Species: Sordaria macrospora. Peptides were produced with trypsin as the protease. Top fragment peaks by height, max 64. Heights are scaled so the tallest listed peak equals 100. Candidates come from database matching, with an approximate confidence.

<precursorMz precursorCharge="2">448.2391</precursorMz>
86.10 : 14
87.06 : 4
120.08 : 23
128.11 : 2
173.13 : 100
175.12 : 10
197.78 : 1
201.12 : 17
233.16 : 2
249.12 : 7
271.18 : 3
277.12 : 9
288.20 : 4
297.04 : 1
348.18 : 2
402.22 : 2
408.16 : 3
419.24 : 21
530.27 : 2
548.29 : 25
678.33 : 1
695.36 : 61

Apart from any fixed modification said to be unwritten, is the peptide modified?
No modifications to list.

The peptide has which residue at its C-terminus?
Arginine [R].

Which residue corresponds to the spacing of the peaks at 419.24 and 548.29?
Taking the difference yields 129.05, in agreement with glutamate (E), residue mass 129.04.

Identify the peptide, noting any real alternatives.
{"SLFEMIR": 0.99}

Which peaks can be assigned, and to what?
  173.13 a_2
  695.36 y_5
  548.29 y_4
  120.08 imm F
  419.24 y_3
  201.12 b_2
  86.10 imm L/I
  175.12 y_1
  277.12 int(FE)
  249.12 int(FE-28)
  288.20 y_2
  271.18 y_2-17
  408.16 int(FEM)
  348.18 y_5(2+)
  530.27 y_4-18
  402.22 y_3-17
  678.33 y_5-17

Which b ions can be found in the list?
b2.

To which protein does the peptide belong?
Phosphoribosylformylglycinamidine synthase (SMACR_03769, A0A8S8ZIR4), residues 243 to 249.